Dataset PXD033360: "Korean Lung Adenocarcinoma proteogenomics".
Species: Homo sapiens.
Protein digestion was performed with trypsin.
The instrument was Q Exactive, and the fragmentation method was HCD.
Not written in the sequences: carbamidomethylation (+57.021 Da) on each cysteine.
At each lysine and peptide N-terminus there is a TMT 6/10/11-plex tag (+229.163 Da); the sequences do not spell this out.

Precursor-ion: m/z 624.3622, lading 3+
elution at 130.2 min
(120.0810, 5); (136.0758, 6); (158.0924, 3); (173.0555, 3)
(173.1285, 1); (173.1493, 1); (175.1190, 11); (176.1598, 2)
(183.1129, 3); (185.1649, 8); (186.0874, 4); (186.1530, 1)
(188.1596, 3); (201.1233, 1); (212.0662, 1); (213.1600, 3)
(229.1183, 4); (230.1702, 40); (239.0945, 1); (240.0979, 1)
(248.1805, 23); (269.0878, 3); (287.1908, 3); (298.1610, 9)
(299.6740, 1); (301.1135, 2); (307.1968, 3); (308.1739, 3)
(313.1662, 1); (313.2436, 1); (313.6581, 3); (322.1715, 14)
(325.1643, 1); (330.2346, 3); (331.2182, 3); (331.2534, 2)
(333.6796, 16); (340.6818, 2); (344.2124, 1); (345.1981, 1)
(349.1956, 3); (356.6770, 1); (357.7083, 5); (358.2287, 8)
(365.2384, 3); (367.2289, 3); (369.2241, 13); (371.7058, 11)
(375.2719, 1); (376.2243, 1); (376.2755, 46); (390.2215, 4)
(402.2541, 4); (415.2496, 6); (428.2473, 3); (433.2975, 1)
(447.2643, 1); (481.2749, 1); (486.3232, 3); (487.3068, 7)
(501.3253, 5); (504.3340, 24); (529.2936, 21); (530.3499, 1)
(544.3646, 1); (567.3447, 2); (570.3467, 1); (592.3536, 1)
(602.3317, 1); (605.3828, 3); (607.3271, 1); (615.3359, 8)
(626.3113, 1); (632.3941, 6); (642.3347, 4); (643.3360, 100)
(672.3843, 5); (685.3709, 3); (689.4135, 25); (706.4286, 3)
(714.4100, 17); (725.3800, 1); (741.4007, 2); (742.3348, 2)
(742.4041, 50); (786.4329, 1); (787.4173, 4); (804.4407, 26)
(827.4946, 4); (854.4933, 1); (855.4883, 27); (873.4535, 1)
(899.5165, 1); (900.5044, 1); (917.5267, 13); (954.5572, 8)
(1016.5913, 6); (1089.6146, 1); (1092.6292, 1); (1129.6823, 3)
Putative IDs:
#1 GAGNNVLVIDGQQK [99%]
Mass error: -1.6 ppm | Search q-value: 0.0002 | Taxon: Homo sapiens | Residues the ladder does not order: none
Fragment ions: 158.0924 is internal-GQ-CO, 173.0555 is internal-DG, 185.1649 is internal-VL-CO, 186.0874 is internal-GQ, 201.1233 is internal-ID-CO, 213.1600 is internal-VL, 229.1183 is internal-ID, 230.1702 is cleaved tag, 287.1908 is b1, 301.1135 is internal-DGQ, 330.2346 is a2, 358.2287 is b2, 376.2755 is y1, 415.2496 is b3, 486.3232 is y2-H2O, 487.3068 is y2-NH3, 504.3340 is y2, 529.2936 is b4, 626.3113 is b5-NH3, 632.3941 is y3, 643.3360 is b5, 672.3843 is y4-NH3, 689.4135 is y4, 714.4100 is a6, 725.3800 is b6-NH3, 742.4041 is b6, 786.4329 is y5-H2O, 787.4173 is y5-NH3, 804.4407 is y5, 827.4946 is a7, 855.4883 is b7, 899.5165 is y6-H2O, 900.5044 is y6-NH3, 917.5267 is y6, 954.5572 is b8, 1016.5913 is y7, 1129.6823 is y8